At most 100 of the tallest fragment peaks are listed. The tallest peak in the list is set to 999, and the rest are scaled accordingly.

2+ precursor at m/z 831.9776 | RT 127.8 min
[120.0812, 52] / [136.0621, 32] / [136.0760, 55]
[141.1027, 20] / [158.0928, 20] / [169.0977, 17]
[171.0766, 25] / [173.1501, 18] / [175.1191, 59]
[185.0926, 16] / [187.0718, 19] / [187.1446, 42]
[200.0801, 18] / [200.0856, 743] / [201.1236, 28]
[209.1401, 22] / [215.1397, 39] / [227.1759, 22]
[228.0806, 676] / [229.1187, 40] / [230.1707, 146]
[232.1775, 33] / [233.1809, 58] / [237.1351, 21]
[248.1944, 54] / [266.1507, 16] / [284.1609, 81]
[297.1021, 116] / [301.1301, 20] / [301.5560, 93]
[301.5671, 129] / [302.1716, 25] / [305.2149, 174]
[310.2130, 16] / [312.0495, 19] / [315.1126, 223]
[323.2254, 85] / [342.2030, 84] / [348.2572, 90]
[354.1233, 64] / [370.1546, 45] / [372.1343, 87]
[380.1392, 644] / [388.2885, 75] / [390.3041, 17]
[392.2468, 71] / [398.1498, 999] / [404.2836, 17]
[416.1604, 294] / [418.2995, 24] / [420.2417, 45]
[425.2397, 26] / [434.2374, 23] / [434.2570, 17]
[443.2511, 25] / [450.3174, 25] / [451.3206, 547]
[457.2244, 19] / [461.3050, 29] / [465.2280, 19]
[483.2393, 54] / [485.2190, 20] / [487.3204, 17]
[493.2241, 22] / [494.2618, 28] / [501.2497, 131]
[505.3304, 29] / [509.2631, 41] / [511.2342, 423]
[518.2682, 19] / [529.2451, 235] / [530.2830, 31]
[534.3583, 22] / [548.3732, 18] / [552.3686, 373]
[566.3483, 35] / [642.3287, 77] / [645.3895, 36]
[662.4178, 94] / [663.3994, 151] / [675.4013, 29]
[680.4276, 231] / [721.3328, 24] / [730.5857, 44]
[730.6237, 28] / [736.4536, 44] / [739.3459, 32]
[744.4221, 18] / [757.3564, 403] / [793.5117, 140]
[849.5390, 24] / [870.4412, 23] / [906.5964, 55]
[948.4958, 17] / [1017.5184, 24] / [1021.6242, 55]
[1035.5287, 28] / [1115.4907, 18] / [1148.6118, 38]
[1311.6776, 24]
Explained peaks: 451.32 is y1 +K[TMTpro] | 552.37 is y2 +T | 680.43 is y3 +Q | 793.51 is y4 +I | 906.60 is y5 +L | 1021.62 is y6 +D | 418.30 is b1 +[TMTpro]-I | 534.36 is y2-H2O | 662.42 is y3-H2O | 663.40 is y3-NH3 | 487.32 is b2-H3PO4 | 390.30 is a1 | 342.20 is int(DLI) | 305.21 is whole tag
Top hit: [TMTpro]-IS[Phospho]GDLIQTK[TMTpro]
P(correct): 0.75

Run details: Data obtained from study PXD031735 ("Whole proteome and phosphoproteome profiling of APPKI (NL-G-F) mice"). The sample originates from Mus musculus. Experimental condition: material: brain. The digestion used trypsin. These are HCD spectra acquired on Q Exactive HF.